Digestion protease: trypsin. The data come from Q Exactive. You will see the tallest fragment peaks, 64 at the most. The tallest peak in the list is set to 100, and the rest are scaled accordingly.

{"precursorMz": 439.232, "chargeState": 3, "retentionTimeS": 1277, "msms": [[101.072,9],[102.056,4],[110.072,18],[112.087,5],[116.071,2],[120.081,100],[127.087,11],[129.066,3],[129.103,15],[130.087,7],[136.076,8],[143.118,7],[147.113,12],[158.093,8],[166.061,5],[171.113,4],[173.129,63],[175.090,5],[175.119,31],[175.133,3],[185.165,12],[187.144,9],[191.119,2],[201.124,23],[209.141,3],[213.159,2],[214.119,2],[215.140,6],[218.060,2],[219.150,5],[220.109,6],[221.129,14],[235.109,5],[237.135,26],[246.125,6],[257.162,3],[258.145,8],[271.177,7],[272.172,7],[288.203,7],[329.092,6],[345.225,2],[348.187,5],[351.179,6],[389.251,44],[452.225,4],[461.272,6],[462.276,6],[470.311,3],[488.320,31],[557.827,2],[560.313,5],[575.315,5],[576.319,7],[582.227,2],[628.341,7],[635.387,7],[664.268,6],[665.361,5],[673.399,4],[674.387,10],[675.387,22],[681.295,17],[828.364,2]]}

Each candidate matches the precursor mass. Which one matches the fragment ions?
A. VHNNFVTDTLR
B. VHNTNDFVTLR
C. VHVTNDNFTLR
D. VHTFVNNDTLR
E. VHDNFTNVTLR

Answer: B, VHNTNDFVTLR. Matches (b and y ions) = 5 for A, 10 for B, 4 for C, 4 for D and 6 for E.

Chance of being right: 0.99
Annotated peaks: 110.07: immonium H, 112.09: immonium R-NH3, 120.08: immonium F, 158.09: y(1)-NH3+, 173.13: int. VT-CO, 175.12: y(1)+, 187.14: int. TL-CO, 201.12: int. VT, 209.14: a(2)+, 215.14: int. TL, 237.14: b(2)+, 271.18: y(2)-NH3+, 288.20: y(2)+, 351.18: b(3)+, 389.25: y(3)+, 452.23: b(4)+, 470.31: y(4)-H2O+, 488.32: y(4)+, 635.39: y(5)+, 664.27: b(6)-NH3+, 681.30: b(6)+, 828.36: b(7)+